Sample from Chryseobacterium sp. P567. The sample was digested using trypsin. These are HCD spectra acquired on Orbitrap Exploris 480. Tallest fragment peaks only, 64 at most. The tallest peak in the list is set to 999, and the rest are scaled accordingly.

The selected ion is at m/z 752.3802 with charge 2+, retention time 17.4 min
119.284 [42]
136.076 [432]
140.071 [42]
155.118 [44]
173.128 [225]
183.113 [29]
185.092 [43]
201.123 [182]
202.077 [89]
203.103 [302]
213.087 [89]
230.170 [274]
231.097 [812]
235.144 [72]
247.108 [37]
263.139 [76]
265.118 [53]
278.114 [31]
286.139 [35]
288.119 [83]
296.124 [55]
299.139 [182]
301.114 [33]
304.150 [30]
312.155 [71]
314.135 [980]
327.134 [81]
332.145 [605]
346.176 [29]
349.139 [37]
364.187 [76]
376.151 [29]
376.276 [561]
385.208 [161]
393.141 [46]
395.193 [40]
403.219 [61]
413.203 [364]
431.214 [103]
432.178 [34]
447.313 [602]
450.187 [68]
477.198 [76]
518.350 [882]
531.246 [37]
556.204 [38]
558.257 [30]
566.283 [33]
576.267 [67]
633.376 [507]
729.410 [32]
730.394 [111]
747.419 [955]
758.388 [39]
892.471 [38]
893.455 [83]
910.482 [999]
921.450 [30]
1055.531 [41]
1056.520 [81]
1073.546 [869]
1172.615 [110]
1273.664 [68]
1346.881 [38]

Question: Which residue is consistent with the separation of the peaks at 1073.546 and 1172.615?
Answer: The difference is 99.069, which corresponds to valine (V), residue mass 99.068.

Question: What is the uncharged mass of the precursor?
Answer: 1502.746 Da = 2 × (m/z − 1.00728).

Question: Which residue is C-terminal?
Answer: K (lysine).

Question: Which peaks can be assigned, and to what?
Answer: immonium Y (136.076), internal-TV-CO (173.128), internal-TV-H2O (183.113), internal-TV (201.123), a2 (203.103), b2-H2O (213.087), whole tag (230.170), b2 (231.097), internal-VY-CO (235.144), internal-VY (263.139), internal-YN (278.114), internal-YY-CO (299.139), internal-NDA (301.114), a3 (304.150), b3-H2O (314.135), internal-YY (327.134), b3 (332.145), internal-TVY-H2O (346.176), internal-TVY (364.187), y1 (376.276), internal-YND (393.141), a4 (403.219), b4-H2O (413.203), b4 (431.214), y2 (447.313), y3 (518.350), internal-YYND (556.204), b5-H2O (576.267), y4 (633.376), y5-H2O (729.410), y5-NH3 (730.394), y5 (747.419), y6-H2O (892.471), y6-NH3 (893.455), y6 (910.482), y7-H2O (1055.531), y7-NH3 (1056.520), y7 (1073.546), y8 (1172.615), y9 (1273.664)

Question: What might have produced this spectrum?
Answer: TETVYYNDAAK(+229.16) 0.99

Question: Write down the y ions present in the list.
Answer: y1, y2, y3, y4, y5, y6, y7, y8 and y9.